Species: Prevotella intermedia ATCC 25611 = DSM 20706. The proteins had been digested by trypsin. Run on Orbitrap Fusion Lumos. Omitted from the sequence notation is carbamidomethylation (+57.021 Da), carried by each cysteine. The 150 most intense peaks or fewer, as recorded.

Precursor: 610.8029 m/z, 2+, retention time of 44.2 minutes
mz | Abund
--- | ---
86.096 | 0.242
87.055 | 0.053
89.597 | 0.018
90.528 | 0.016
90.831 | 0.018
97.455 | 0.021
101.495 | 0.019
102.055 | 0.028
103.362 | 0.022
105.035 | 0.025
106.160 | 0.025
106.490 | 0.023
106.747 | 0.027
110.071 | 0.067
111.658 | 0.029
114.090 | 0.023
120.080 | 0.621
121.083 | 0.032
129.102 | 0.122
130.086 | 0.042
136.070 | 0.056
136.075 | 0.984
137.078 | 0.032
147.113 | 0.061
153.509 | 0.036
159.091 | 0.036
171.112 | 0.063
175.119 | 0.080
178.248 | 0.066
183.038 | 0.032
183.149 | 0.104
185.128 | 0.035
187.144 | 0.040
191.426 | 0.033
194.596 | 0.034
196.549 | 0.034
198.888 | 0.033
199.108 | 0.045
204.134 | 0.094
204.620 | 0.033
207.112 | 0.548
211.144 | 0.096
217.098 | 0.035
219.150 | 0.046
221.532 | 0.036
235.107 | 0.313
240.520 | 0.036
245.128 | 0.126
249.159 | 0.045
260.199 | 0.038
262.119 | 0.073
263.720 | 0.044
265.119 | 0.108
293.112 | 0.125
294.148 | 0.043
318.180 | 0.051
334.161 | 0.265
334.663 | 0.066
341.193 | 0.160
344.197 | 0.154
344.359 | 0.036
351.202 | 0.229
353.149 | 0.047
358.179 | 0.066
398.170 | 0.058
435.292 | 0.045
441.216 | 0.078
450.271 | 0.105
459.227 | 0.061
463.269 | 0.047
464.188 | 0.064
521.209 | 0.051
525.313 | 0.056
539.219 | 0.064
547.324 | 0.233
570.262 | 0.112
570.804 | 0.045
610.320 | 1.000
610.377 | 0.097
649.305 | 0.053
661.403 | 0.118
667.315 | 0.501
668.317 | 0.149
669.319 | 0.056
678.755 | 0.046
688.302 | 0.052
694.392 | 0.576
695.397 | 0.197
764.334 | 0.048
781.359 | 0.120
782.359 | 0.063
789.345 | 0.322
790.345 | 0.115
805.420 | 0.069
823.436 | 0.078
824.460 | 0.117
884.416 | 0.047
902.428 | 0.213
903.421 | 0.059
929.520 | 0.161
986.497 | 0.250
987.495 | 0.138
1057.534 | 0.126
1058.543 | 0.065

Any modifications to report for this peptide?
No, there is none to report.

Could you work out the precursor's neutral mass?
Taking the proton mass 1.00728 off the m/z and then multiplying by 2 gives 1219.591 Da.

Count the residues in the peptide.
Length: 10 residues.

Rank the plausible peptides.
YAYEPFVFGK 99%

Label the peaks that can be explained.
147.11 y1 | 204.13 y2 | 351.20 y3 | 450.27 y4 | 694.39 y6 | 823.44 y7 | 986.50 y8 | 1057.53 y9 | 235.11 b2 | 398.17 b3 | 129.10 y1-H2O | 130.09 y1-NH3 | 805.42 y7-H2O | 217.10 b2-H2O | 207.11 a2 | 245.13 int(PF) | 265.12 int(YE-CO) | 293.11 int(YE) | 344.20 int(PFV) | 102.06 imm. E | 120.08 imm. F | 136.08 imm. Y | 121.08 imm. F iso1 | 137.08 imm. Y iso1 | 695.40 y6 iso1 | 987.50 y8 iso1 | 1058.54 y9 iso1

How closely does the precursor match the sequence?
Error in ppm: -0.1 (calculated m/z 610.8030).

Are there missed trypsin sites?
No missed sites.

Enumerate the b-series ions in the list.
b2 and b3.

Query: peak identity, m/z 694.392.
The m/z 694.392 peak is y6, meaning the last 6 residues (PFVFGK), charge 1+.